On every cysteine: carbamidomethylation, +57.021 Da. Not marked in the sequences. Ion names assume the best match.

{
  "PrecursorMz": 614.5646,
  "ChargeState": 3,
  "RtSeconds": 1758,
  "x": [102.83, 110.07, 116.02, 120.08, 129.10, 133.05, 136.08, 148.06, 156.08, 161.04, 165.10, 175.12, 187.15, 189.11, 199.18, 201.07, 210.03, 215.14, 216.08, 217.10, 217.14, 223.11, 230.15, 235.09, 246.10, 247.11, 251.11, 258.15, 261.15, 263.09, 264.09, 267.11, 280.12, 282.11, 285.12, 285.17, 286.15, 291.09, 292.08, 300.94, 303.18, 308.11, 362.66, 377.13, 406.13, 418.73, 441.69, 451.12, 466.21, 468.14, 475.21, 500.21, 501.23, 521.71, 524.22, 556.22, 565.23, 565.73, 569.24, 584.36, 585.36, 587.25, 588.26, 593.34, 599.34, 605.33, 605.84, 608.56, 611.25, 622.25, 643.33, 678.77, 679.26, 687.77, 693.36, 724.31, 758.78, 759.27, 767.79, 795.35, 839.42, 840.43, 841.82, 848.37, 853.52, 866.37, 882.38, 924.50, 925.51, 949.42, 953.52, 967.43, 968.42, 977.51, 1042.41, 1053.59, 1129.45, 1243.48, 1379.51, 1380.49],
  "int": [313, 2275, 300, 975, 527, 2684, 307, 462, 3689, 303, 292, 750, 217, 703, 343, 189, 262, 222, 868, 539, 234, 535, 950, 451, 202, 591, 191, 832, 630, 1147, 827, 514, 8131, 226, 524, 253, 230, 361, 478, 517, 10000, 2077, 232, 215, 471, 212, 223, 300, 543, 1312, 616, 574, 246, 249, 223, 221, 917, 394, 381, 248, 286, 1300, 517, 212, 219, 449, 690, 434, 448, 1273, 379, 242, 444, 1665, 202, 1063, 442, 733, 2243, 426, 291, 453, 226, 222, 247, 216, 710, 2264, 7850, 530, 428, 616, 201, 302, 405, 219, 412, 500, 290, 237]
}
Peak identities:
280.12,a2+
156.08,y1+
133.05,a1+
110.07,imm. H
767.79,y13++
308.11,b2+
687.77,y12++
468.14,b3+
587.25,y5+
622.25,y11++
724.31,y6+
120.08,imm. F
565.23,y10++
264.09,int CM-CO
759.27,y13-NH3++
882.38,y8+
500.21,y4+
285.12,y2+
267.11,y2-H2O+
1243.48,y11+
292.08,int CM
406.13,int CMN
679.26,y12-NH3++
758.78,y13-H2O++
608.56,precursor-H2O+++
795.35,y7+
1129.45,y10+
1042.41,y9+
569.24,y5-H2O+
521.71,y9++
678.77,y12-H2O++
362.66,y6++
441.69,y8++
556.22,y10-H2O++
246.10,int MN
Matches: {"CFCMNSCSAHSSQEH": "99%"}
Elemental formula: C70H104N24O27S4; Theoretical neutral mass: 1840.6386 Da; Matched intensity: 47%; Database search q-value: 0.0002; Observed mass: 1840.672 Da

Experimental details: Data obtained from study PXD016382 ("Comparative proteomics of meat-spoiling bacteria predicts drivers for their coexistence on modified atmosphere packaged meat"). Protein digestion was performed with trypsin. Spectra were acquired by HCD fragmentation; the instrument was Q Exactive HF-X.